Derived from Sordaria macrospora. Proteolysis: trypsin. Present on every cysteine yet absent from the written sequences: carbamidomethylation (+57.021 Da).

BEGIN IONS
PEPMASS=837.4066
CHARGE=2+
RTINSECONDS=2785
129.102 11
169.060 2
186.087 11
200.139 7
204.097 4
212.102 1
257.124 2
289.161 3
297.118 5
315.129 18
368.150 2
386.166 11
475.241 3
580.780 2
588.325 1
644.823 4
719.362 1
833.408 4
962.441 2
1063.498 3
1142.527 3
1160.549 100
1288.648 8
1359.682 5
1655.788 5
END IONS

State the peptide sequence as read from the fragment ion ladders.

Precursor neutral mass is 1672.799 Da (m/z 837.4066, charge state 2+).

We read the y series from the C-terminus, starting from water plus a proton (19.018):
y ion 289.161: +270.143 = possibly N + R (order not shown)
y ion 475.241: +186.080 = W
y ion 588.325: +113.084 = L/I
y ion 719.362: +131.037 = M
y ion 833.408: +114.046 = N
y ion 962.441: +129.033 = E
y ion 1063.498: +101.057 = T
y ion 1160.549: +97.051 = P
y ion 1288.648: +128.099 = K
y ion 1359.682: +71.034 = A
The whole peptide (MH+) lies 314.12 above the last y ion, matching possibly Q + W (order not shown)

b series, read from the N-terminus, starting from a proton (1.007):
b ion 315.129: +314.122 = possibly Q + W (order not shown)
b ion 386.166: +71.037 = A

These singly charged ions give only part of the sequence: (314.122 Da)AKPTENMLW(270.143 Da). I and L are not distinguished.

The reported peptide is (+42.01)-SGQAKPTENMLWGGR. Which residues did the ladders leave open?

(+42.01)-SGQ accounts for the 314.122 gap (calc. 314.123).
GGR accounts for the 270.143 gap (calc. 270.144).
Its calculated mass is 1672.799 Da, and the precursor gives 1672.799.

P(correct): 99%
Assignments: y3 289.161, y4 475.241, y5 588.325, y6 719.362, y7 833.408, y8 962.441, y9 1063.498, y10 1160.549, y10^2 580.780, y11 1288.648, y11^2 644.823, y12 1359.682, b3 315.129, b4 386.166, b2-H2O 169.060, b3-H2O 297.118, int. GQ 186.087, int. AK 200.139, int. GQA 257.124